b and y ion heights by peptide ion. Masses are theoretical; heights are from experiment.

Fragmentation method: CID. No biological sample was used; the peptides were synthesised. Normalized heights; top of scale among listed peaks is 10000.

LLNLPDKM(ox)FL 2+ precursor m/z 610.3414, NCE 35
227.175,1100(b2) 279.170,1600(y2) 341.218,4299(b3) 383.694,300(y6 2+)
426.206,3000(y3) 440.236,300(y7 2+) 454.302,3601(b4) 471.260,1600(b8 2+)
497.257,1600(y8 2+) 544.794,8999(b9 2+) 551.355,300(b5) 553.799,1100(y9 2+)
554.301,1000(y4) 666.382,300(b6) 669.328,300(y5) 766.380,10000(y6)
794.477,500(b7) 879.464,1200(y7) 941.512,4500(b8) 993.507,1801(y8)
1088.581,1899(b9) 1106.591,300(y9)

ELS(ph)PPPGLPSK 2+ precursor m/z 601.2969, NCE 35
234.145,400(y2) 243.134,800(b2) 251.155,200(y5 2+) 299.682,100(y6 2+)
331.198,10000(y3) 348.208,400(y7 2+) 396.734,3501(y8 2+) 410.132,1300(b3)
444.282,900(y4) 480.234,1400(y9 2+) 501.303,1100(y5) 507.185,4199(b4)
695.409,1600(y7) 701.291,400(b6) 758.312,600(b7) 792.461,3101(y8)
871.396,500(b8) 959.460,800(y9) 968.449,100(b9) 1055.481,200(b10)
1072.544,300(y10)

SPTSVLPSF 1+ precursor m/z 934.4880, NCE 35
350.171,900(y3) 463.255,2400(y4) 472.240,1000(b5) 562.324,200(y5)
585.324,10000(b6) 649.356,300(y6) 682.377,600(b7) 750.403,400(y7)
769.409,4399(b8)

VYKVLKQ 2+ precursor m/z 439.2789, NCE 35
147.076,4534(y1) 263.139,2000(b2) 275.171,1600(y2) 302.197,133(b5 2+)
308.213,2932(y5 2+) 366.244,667(b6 2+) 388.255,2400(y3) 389.745,3066(y6 2+)
391.234,1466(b3) 487.324,3999(y4) 490.302,2400(b4) 603.386,3066(b5)
615.419,10000(y5) 731.481,4268(b6) 778.482,1200(y6)

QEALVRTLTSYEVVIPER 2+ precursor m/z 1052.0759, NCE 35
329.146,278(b3) 401.214,555(y3) 442.230,278(b4) 514.298,555(y4)
613.367,278(y5) 653.356,555(y11 2+) 696.362,555(b12 2+) 697.399,833(b6)
712.435,3333(y6) 745.896,1111(b13 2+) 795.430,1945(b14 2+) 798.447,555(b7)
831.465,1111(y14 2+) 841.478,833(y7) 851.972,833(b15 2+) 888.007,1111(y15 2+)
900.499,555(b16 2+) 911.531,555(b8) 923.525,10000(y16 2+) 965.020,1389(b17 2+)
988.047,8057(y17 2+) 1004.541,2500(y8) 1012.579,3057(b9) 1091.573,1389(y9)
1099.611,833(b10) 1192.621,1389(y10) 1262.674,555(b11) 1305.705,1666(y11)
1391.717,3333(b12) 1406.753,2222(y12) 1490.785,555(b13) 1589.853,555(b14)
1702.937,3333(b15) 1929.033,2500(b17)

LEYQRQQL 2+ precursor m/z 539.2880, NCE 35
243.134,6099(b2) 260.160,700(y2) 388.219,500(y3) 406.197,1200(b3)
409.711,1801(b6 2+) 418.225,10000(y6 2+) 473.741,10000(b7 2+) 482.746,4500(y7 2+)
544.320,1899(y4) 672.379,2600(y5) 690.357,1400(b5) 818.416,3601(b6)
835.442,9800(y6) 946.474,300(b7) 964.485,400(y7)

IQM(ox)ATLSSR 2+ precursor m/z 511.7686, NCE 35
175.119,100(y1) 242.150,2900(b2) 262.151,600(y2) 349.183,1700(y3)
389.185,1000(b3) 391.197,200(y7 2+) 455.227,2300(y8 2+) 460.222,700(b4)
462.267,1300(y4) 561.270,400(b5) 563.315,1600(y5) 634.352,2900(y6)
674.354,500(b6) 761.386,200(b7) 781.387,10000(y7)

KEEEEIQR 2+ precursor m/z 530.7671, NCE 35
175.119,1600(y1) 258.145,900(b2) 303.178,800(y2) 379.682,200(b6 2+)
387.187,1200(b3) 402.198,3000(y6 2+) 416.262,2500(y3) 443.711,200(b7 2+)
466.720,100(y7 2+) 516.230,1200(b4) 545.304,2400(y4) 645.273,800(b5)
674.347,3301(y5) 758.357,900(b6) 803.389,8501(y6) 886.415,1200(b7)
932.432,10000(y7)

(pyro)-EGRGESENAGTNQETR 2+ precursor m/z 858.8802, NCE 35
276.167,2000(y2) 325.162,1400(b3) 382.183,600(b4) 405.209,700(y3)
438.712,300(y8 2+) 456.694,300(b9 2+) 495.734,300(y9 2+) 511.226,4199(b5)
533.268,1700(y4) 535.729,400(b11 2+) 560.255,300(y10 2+) 592.750,100(b12 2+)
598.258,1500(b6) 603.771,100(y11 2+) 647.311,2700(y5) 656.779,500(b13 2+)
668.292,100(y12 2+) 696.803,200(y13 2+) 721.301,300(b14 2+) 727.301,7798(b7)
748.358,1801(y6) 771.824,500(b15 2+) 774.854,1100(y14 2+) 803.364,200(y15 2+)
805.380,7500(y7) 841.344,9800(b8) 876.417,6401(y8) 912.381,4199(b9)
969.402,2500(b10) 990.460,10000(y9) 1070.450,1700(b11) 1119.503,1700(y10)
1184.493,2500(b12) 1206.535,7300(y11) 1312.551,1400(b13) 1335.577,500(y12)
1392.599,2700(y13) 1441.594,5498(b14) 1542.641,2100(b15)

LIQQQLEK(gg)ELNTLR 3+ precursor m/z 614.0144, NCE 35
227.175,700(b2) 288.203,200(y2) 355.234,600(b3) 389.251,500(y3)
483.293,300(b4) 494.283,1801(y7 2+) 503.294,2200(y4) 548.311,400(b8 2+)
558.804,700(y8 2+) 669.375,500(b10 2+) 679.375,600(y10 2+) 724.435,600(b6)
726.396,300(b11 2+) 743.405,1899(y11 2+) 745.420,1100(y6) 807.434,10000(y12 2+)
853.478,600(b7) 863.976,700(y13 2+) 987.558,200(y7)

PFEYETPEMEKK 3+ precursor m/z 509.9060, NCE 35
147.113,500(y1) 245.128,2100(b2) 268.149,300(y4 2+) 275.208,3201(y2)
332.670,400(y5 2+) 374.171,3301(b3) 381.197,10000(y6 2+) 404.250,900(y3)
431.721,6099(y7 2+) 535.291,2500(y4) 537.234,2200(b4) 577.774,2500(y9 2+)
642.295,8501(y10 2+) 664.333,6499(y5) 666.277,6899(b5) 691.303,500(b11 2+)
715.829,5000(y11 2+) 761.386,8101(y6) 767.325,2300(b6) 862.434,1000(y7)
864.377,200(b7) 991.477,200(y8) 993.420,700(b8) 1124.460,200(b9)
1253.503,100(b10)